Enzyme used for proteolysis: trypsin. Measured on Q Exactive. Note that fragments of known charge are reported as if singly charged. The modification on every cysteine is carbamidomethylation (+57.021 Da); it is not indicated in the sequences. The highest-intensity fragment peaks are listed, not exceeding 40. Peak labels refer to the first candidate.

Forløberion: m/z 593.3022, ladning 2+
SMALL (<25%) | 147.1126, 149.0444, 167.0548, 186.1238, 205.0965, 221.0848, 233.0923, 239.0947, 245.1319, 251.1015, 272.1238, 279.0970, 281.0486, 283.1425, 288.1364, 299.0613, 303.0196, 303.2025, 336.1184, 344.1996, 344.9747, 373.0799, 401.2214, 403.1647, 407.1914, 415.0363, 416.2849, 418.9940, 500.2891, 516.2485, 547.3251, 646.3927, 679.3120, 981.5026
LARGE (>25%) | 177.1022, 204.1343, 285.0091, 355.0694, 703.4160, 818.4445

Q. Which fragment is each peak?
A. y1 +K 147.1126; y2 +G 204.1343; y3 +V 303.2025; y4 +L 416.2849; y5 +M 547.3251; y6 +V 646.3927; y7 +G 703.4160; y8 +D 818.4445; y9 +Y 981.5026; b2 +GF 205.0965; y2-H2O 186.1238; a2 177.1022; int ML 245.1319; int YD-CO 251.1015; int DGV 272.1238; int YD 279.0970; int GVM 288.1364; int YDG 336.1184; int VML 344.1996; int GVML 401.2214; int DGVM 403.1647

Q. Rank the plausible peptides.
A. GFYDGVMLVGK (0.99)

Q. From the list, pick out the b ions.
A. b2.

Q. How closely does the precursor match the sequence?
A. The expected m/z is 593.3023, making the error -0.1 ppm.

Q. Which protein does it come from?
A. Leucine--tRNA ligase (lars-1, Q09996), residues 472 to 482.